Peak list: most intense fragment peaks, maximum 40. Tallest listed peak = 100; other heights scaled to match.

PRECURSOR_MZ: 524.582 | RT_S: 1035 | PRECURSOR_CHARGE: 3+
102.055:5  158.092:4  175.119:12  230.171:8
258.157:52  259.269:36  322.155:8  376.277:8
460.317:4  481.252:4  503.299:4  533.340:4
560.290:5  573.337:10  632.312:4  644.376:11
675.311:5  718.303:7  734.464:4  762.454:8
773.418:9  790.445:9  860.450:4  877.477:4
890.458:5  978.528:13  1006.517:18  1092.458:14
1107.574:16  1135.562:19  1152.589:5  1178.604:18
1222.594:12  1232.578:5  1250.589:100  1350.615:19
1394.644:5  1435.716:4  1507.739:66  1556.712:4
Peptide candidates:
1. [+229.1629]-FRGAESEEDM[+15.9949]R (confidence 99%)
Modifications: a TMT 6/10/11-plex tag on the N-terminus and oxidation on M10 | Chemical formula: C61[13C]4H103N18[15N]O24S | Theoretical neutral mass: 1570.7249 Da | Cleavages seen: 7 of 10 | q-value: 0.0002 | Protein match: tRNA(Ile)-lysidine synthase (tilS, P37563) | Residues: 56-66 | Protein's organism: Bacillus subtilis | Measured neutral mass: 1570.724 Da | Order taken from the database: F1-R2, G3-E5
What each peak is: immonium E (102.055), y1-NH3 (158.092), y1 (175.119), tag ion (230.171), y2-CH4SO (258.157), y2 (322.155), b2 (533.340), b3-NH3 (573.337), b4-NH3 (644.376), y6-CH4SO (718.303), b5-NH3 (773.418), b5 (790.445), b6-NH3 (860.450), b6 (877.477), a7 (978.528), b7 (1006.517), a8 (1107.574), b8 (1135.562), a9 (1222.594), b9-H2O (1232.578), b9 (1250.589)

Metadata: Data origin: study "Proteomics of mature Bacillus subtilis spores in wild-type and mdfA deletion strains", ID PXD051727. Organism of origin: Bacillus subtilis PY79. Recorded for this sample: strain: PY79; material: mature spores; extract: high pH reversed-phase peptide fraction; fraction: 1. The protease used was trypsin. Instrument of acquisition: Orbitrap Fusion.